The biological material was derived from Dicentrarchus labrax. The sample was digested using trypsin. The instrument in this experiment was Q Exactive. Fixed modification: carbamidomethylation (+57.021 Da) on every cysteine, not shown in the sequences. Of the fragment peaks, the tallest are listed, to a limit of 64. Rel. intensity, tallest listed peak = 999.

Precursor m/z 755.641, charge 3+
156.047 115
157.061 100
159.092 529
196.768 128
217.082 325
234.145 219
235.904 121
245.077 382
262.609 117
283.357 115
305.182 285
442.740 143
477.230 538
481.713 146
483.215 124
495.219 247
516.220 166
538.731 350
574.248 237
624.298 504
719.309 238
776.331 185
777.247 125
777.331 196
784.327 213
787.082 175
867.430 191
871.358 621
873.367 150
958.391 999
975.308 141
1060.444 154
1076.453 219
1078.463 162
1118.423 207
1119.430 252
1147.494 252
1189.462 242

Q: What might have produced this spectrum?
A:
1. DELHHSGWNACSSCFGDASK (99%)

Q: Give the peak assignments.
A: y2 = 234.145, y3 = 305.182, y5 = 477.230, y6 = 624.298, y7 = 784.327, y8 = 871.358, y9 = 958.391, y10 = 1118.423, y11 = 1189.462, b2 = 245.077, b4 = 495.219, b6 = 719.309, b7 = 776.331, b8++ = 481.713, b9 = 1076.453, b9++ = 538.731, b10 = 1147.494, b10++ = 574.248, a2 = 217.082, imm W = 159.092, y10 isotope = 1119.430

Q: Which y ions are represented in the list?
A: y2, y3, y5, y6, y7, y8, y9, y10 and y11.

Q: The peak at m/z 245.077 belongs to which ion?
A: m/z 245.077: b2, the first 2 residues (DE), charge 1+.

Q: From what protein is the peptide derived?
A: Methanethiol oxidase (selenbp1, A0A8C4DN00), residues 85 to 104.

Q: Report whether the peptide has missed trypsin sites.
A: It has none.